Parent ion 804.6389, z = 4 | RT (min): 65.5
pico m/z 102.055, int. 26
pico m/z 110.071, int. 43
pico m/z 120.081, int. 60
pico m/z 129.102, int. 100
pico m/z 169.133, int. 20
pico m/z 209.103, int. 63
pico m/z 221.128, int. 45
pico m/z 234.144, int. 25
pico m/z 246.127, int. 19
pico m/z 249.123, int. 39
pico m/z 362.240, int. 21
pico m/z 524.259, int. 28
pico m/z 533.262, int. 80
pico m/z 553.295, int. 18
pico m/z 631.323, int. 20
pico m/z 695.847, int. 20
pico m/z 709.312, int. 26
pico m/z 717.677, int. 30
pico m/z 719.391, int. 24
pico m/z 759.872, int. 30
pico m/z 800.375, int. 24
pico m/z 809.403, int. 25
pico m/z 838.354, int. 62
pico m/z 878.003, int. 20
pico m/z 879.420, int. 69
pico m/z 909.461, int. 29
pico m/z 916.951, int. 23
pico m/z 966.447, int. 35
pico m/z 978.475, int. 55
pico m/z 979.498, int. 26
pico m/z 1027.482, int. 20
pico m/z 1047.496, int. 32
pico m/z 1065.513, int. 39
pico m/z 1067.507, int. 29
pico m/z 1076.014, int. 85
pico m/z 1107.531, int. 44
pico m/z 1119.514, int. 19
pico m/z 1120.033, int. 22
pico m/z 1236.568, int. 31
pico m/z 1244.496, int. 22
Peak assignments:
E immonium: 102.055
H immonium: 110.071
F immonium: 120.081
y_1-H2O: 129.102
b_2: 209.103
y_2: 234.144
y_3: 362.240
b_9-H2O++: 524.259
b_9++: 533.262
internal PVEQV: 553.295
b_11++: 631.323
b_12++: 695.847
b_6: 709.312
y_18+++: 717.677
y_6: 719.391
b_13++: 759.872
precursor-NH3++++: 800.375
b_14++: 809.403
b_7: 838.354
y_7: 879.420
b_16++: 916.951
b_8: 966.447
y_17++: 1027.482
b_9-H2O: 1047.496
b_9: 1065.513
y_18-NH3++: 1067.507
y_18++: 1076.014
y_9: 1107.531
y_10: 1236.568
Shortlist:
* HALEEEEKVPVEQVTNFEEVC[Carbamidomethyl]DEIKSK (0.99)
Chemical formula: C138H219N35O51S
Precursor mass error: -2.3 ppm
Explained intensity: 78%
From protein: DNA polymerase epsilon catalytic subunit A (POLE, Q07864)
Location: 580-606
Species: Homo sapiens

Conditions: Sample: Homo sapiens. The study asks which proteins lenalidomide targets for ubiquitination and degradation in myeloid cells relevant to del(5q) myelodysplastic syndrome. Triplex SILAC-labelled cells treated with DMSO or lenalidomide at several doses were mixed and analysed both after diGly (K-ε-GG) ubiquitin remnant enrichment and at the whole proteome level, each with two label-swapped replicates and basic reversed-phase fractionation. Sample details: extract: whole proteome; method: triplex SILAC (light/medium/heavy), basic reversed-phase fractionation, Q Exactive; silac mix: light lenalidomide 1 uM, medium lenalidomide 10 uM, heavy DMSO; fraction: 14. The peptides come from proteins digested with trypsin. Ion dissociation was performed by HCD.